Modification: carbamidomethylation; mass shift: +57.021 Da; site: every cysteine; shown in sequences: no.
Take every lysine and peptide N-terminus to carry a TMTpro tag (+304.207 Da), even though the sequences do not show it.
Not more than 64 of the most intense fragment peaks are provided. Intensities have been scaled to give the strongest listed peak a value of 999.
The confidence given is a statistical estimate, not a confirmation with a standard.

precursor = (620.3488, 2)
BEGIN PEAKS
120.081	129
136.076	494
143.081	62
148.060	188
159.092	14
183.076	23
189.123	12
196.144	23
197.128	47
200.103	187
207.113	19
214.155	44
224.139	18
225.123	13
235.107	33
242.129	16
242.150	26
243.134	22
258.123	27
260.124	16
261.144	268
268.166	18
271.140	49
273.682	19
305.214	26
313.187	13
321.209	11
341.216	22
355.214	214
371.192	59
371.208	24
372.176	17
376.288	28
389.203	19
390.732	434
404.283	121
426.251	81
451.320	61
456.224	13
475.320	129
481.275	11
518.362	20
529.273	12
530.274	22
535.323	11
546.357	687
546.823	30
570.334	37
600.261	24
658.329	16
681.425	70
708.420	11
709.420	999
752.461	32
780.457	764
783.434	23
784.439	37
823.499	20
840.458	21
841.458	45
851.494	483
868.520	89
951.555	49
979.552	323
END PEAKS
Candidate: VAAYAAQLE (confidence 0.99)
Formula: C50[13C]7H91N11[15N]2O17
Monoisotopic mass: 1238.6831 Da
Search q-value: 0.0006
Source protein: Beta-soluble NSF attachment protein (Napb, P28663)
Position in protein: 168-176
Organism: Mus musculus
Explained peaks:
m/z 136.076: immonium Y
m/z 143.081: internal AA
m/z 148.060: y1
m/z 200.103: internal AQ
m/z 207.113: internal AY-CO
m/z 214.155: internal QL-CO
m/z 235.107: internal AY
m/z 242.150: internal QL
m/z 243.134: y2-H2O
m/z 261.144: y2
m/z 271.140: internal AAQ
m/z 305.214: intact tag
m/z 313.187: internal AQL
m/z 371.192: y3-H2O
m/z 372.176: y3-NH3
m/z 376.288: a1
m/z 389.203: y3
m/z 404.283: b1
m/z 475.320: b2
m/z 518.362: a3
m/z 546.357: b3
m/z 681.425: a4
m/z 709.420: b4
m/z 752.461: a5
m/z 780.457: b5
m/z 823.499: a6
m/z 851.494: b6
m/z 951.555: a7
m/z 979.552: b7

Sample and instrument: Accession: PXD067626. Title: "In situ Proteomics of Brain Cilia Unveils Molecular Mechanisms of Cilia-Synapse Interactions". Species of origin: Mus musculus. Conditions of this sample: extract: streptavidin-enriched biotinylated proteins; fraction: fraction 3. The protease here was trypsin. MS2 fragmentation method: HCD.